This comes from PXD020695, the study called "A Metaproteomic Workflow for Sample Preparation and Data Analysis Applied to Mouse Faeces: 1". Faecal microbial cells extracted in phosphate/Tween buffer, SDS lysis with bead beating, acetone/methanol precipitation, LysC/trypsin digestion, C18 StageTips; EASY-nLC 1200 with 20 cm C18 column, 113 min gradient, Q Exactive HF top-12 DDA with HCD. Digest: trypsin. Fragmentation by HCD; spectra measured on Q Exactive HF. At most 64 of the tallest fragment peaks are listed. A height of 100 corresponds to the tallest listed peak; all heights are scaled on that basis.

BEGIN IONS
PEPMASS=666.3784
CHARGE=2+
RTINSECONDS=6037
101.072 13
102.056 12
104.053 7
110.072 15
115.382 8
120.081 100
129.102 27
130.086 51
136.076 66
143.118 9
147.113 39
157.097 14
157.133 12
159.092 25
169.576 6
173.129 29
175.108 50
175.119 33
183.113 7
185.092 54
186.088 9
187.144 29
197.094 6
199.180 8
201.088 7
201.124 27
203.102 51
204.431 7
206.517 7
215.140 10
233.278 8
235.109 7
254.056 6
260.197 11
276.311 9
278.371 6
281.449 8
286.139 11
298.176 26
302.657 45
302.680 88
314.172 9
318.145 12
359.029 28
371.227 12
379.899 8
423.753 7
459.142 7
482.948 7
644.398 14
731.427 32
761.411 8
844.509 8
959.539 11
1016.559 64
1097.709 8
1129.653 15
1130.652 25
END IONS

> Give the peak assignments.
147.113: y1
260.197: y2
644.398: y6
731.427: y7
844.509: y8
959.539: y9
1016.559: y10
1129.653: y11
203.102: b2
129.102: y1-H2O
130.086: y1-NH3
371.227: y3-H2O
185.092: b2-H2O
298.176: b3-H2O
175.108: a2
286.139: internal LGD
314.172: internal LAE
102.056: imm E

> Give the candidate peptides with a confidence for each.
TTLGDLSALAELK (confident, 99%)

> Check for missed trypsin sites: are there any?
Missed cleavages: none.